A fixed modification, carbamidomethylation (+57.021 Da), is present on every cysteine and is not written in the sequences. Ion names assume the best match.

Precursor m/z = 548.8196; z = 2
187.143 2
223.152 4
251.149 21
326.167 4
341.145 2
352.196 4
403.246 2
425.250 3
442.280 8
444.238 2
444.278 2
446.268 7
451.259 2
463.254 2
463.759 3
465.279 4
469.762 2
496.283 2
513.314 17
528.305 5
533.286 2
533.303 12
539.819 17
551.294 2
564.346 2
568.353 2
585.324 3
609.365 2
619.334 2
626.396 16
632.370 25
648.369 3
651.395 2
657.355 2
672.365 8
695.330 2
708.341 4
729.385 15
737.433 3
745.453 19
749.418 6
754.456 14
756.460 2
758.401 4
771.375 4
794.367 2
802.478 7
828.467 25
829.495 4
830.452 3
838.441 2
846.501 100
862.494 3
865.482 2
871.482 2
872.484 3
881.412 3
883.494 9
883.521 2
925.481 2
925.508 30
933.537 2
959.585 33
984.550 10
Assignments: y(4)+ at 446.268, y(5)+ +S at 533.303, y(6)+ +V at 632.370, y(7)+ +I at 745.453, y(8)+ +T at 846.501, y(9)+ +L at 959.585, b(2)+ +HL at 251.149, b(3)+ +T at 352.196, b(4)+ +I at 465.279, b(5)+ +V at 564.346, a(2)+ at 223.152, precursor-H2O++ at 539.819
Top hit: HLTIVSLASR, 99%
PTMs: none
Molecular formula: C48H85N15O14
Theoretical neutral mass: 1095.6400 Da
Mass error: -14.0 ppm
Matched intensity: 48%
Bonds covered: 6 of 9
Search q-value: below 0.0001
From protein: COP9 signalosome complex subunit 7b (COPS7B, Q9H9Q2)
Protein positions: 98-107
Organism: Homo sapiens
Residues whose order the peaks leave open: L7-R10
Apparently also in the isolation window: LTEQLAGPLR [z=2] - y(5)+ at 513.314, b(5)+ at 585.324, y(6)+ at 626.396, y(7)+ at 754.456, y(8)+ at 883.494

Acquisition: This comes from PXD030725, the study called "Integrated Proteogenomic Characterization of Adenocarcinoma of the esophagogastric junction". The sample originates from Homo sapiens. Conditions of this sample: material: esophagogastric junction tissue. The enzyme used for digestion was trypsin. MS instrument: autoflex.